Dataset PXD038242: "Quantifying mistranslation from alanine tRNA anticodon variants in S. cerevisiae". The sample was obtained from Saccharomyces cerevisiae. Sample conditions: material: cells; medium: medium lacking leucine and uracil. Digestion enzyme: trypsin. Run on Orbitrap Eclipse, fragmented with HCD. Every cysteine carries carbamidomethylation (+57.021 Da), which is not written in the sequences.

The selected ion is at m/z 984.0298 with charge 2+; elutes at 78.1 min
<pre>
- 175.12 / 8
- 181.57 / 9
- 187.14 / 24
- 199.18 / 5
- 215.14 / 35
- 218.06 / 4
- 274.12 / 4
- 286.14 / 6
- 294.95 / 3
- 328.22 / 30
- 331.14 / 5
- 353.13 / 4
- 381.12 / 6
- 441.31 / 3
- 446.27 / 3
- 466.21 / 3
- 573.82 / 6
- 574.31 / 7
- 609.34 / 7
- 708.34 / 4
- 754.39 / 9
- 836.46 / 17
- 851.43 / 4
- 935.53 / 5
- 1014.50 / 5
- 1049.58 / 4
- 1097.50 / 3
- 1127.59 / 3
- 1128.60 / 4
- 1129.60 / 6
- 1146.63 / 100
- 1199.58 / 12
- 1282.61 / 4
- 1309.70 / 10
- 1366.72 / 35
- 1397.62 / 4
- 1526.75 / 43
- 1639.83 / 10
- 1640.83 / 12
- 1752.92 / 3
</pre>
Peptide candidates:
* TLLICGYPNVGK[Acetyl]SSFLR	confident
Modified residues: acetylation on K12; Formula: C89H143N23O25S; Error: +5.3 ppm; Bond coverage: 11 of 16; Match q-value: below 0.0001; Precursor neutral mass: 1966.045 Da; Residues whose order the peaks leave open: T1-L2, G11-K12, S13-L16
Fragment assignments: 175.12 is y1, 187.14 is a2, 215.14 is b2, 218.06 is internal CG, 274.12 is internal IC, 328.22 is b3, 331.14 is internal ICG, 381.12 is internal CGY, 441.31 is b4, 573.82 is y10^2+, 609.34 is y5, 836.46 is y7, 935.53 is y8, 1014.50 is b9-H2O, 1049.58 is y9, 1129.60 is y10-NH3, 1146.63 is y10, 1309.70 is y11, 1366.72 is y12, 1526.75 is y13, 1639.83 is y14, 1640.83 is y14 iso1, 1752.92 is y15